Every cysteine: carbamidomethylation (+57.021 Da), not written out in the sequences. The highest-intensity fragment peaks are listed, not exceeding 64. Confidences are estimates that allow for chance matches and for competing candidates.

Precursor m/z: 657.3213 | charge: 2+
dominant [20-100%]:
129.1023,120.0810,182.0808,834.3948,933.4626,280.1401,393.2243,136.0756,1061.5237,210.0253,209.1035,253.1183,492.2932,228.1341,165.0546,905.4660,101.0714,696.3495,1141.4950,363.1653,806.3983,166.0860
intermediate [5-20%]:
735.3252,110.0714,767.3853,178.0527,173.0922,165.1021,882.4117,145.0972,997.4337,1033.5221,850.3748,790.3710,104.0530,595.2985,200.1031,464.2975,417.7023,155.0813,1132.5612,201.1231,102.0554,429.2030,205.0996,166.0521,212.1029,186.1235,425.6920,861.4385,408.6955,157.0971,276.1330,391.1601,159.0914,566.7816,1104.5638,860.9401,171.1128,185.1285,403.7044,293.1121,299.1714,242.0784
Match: TMNRMTVVQAY
Estimated probability: 0.99
PTMs: none
Elemental formula: C55H92N16O17S2
Intensity explained: 39%
Observed mass: 1312.628 Da
Fragment matches: y1 at 182.0808 | b7 at 834.3948 | b8 at 933.4626 | immonium Y at 136.0756 | b9 at 1061.5237 | y2 at 253.1183 | a8 at 905.4660 | immonium Q at 101.0714 | y3-H2O at 363.1653 | a7 at 806.3983 | b6 at 735.3252 | a9 at 1033.5221 | immonium M at 104.0530 | b7(2+) at 417.7023 | b10 at 1132.5612 | a2 at 205.0996 | b7-H2O(2+) at 408.6955 | b10(2+) at 566.7816 | a10 at 1104.5638 | VQA internal at 299.1714
Probably co-isolated: ATGSDDATCRLF/2 at m/z 657.29, with y1 at 166.0860 | b2 at 173.0922 | y4 at 595.2985 | y5 at 696.3495 | y6 at 767.3853 | y7 at 882.4117 | y8 at 997.4337 | y10 at 1141.4950

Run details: The biological source of the sample is Homo sapiens. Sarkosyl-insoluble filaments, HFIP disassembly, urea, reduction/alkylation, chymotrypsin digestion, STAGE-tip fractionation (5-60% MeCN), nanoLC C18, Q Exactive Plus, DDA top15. Sample conditions: material: prefrontal cortex, sarkosyl-insoluble filament extract; clinical group: FTLD-TDP type C; extract: sarkosyl-insoluble, chymotrypsin digest; fraction: 3. Proteins were cut into peptides with chymotrypsin. MS2 spectra: HCD, acquired on Q Exactive Plus.